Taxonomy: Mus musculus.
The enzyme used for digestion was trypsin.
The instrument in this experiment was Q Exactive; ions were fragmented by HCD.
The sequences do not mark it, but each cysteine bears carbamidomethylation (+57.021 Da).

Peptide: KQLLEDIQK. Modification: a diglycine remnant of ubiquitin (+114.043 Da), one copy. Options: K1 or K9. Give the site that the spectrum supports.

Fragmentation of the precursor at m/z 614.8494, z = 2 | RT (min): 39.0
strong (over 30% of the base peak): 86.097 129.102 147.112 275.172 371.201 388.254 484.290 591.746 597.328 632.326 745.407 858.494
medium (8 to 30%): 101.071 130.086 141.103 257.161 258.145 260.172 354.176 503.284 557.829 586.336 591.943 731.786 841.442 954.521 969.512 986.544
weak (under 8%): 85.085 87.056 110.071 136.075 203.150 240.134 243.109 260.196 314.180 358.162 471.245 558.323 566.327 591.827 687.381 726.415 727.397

The peptide is K[+114.0429]QLLEDIQK; the site is K1. K1 fits y1 at 147.112, y6 at 745.407 and y7 at 858.494; the alternative, K9, fails to.

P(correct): 99%
Assigned peaks:
86.097: L/I immonium
101.071: Q immonium
129.102: y1-H2O
130.086: y1-NH3
147.112: y1
257.161: y2-H2O
258.145: y2-NH3
275.172: y2
354.176: b2-NH3
358.162: int. LED
371.201: b2
388.254: y3
471.245: int. LLED
484.290: b3
503.284: y4
632.326: y5
726.415: b5
727.397: y6-H2O
745.407: y6
841.442: b6
858.494: y7
954.521: b7
969.512: y8-NH3
986.544: y8